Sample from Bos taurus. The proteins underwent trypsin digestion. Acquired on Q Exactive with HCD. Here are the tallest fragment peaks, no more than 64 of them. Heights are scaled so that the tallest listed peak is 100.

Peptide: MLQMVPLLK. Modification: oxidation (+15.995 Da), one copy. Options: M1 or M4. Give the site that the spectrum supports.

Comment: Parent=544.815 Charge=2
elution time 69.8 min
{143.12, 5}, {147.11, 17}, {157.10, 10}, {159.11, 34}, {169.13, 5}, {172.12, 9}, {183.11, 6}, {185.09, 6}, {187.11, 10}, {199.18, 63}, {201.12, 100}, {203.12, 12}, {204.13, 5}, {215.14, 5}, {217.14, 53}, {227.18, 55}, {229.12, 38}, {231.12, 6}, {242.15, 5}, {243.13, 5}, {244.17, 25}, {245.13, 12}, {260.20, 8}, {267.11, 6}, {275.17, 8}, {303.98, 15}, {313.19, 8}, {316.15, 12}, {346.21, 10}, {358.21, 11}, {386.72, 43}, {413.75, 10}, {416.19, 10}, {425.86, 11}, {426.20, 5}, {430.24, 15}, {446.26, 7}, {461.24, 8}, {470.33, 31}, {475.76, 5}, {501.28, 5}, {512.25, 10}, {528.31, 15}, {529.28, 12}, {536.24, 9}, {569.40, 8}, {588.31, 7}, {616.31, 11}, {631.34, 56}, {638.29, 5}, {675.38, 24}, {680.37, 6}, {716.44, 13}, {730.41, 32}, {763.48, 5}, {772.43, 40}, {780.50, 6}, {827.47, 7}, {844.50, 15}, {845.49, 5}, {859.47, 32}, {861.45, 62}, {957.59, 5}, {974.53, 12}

Putting the modification on M4 matches b2 at 245.13, y6 at 716.44 and y7 at 844.50; putting it on M1 does not. The peptide is MLQM[Oxidation]VPLLK; the site is M4.

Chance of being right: 0.98
Explained peaks: 147.11 y1 | 260.20 y2 | 470.33 y4 | 569.40 y5 | 716.44 y6 | 844.50 y7 | 957.59 y8 | 245.13 b2 | 780.50 y7-64 | 827.47 y7-17 | 217.14 a2
Probable co-eluting peptide: DISPFGNIPK (2+), giving 229.12 b2 | 244.17 y2 | 316.15 b3 | 528.31 y5 | 675.38 y6 | 772.43 y7 | 859.47 y8